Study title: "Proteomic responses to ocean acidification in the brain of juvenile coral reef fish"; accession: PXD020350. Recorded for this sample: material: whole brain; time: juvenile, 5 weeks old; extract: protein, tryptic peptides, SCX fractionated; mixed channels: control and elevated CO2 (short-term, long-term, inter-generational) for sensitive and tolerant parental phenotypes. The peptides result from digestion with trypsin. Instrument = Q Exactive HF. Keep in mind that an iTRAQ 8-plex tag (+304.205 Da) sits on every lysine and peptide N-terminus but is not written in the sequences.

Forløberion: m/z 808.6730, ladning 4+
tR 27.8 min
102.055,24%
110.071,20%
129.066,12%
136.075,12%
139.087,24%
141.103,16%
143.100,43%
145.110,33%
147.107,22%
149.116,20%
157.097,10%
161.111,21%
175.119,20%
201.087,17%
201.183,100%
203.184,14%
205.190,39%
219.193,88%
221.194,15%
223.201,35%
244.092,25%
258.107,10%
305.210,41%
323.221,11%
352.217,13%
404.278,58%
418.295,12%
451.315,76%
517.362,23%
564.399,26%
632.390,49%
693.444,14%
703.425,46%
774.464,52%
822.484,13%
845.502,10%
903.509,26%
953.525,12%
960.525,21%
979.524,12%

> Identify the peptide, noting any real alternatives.
VIDAAEGADGAAEEKNEMEELK (confident, 99%)

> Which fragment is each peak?
* 451.315 = y1+
* 564.399 = y2+
* 693.444 = y3+
* 822.484 = y4+
* 953.525 = y5+
* 979.524 = y11++
* 404.278 = b1+
* 517.362 = b2+
* 632.390 = b3+
* 703.425 = b4+
* 774.464 = b5+
* 903.509 = b6+
* 960.525 = b7+
* 244.092 = internal GAD
* 258.107 = internal DAA
* 102.055 = imm E
* 305.210 = whole tag

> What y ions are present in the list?
y1, y2, y3, y4, y5 and y11.

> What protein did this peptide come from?
Nuclear autoantigenic sperm protein (histone-binding) (A0A3Q1EW66), residues 280 to 301 (shared; other genes: 1).

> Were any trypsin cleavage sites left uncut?
missed=1; after K15.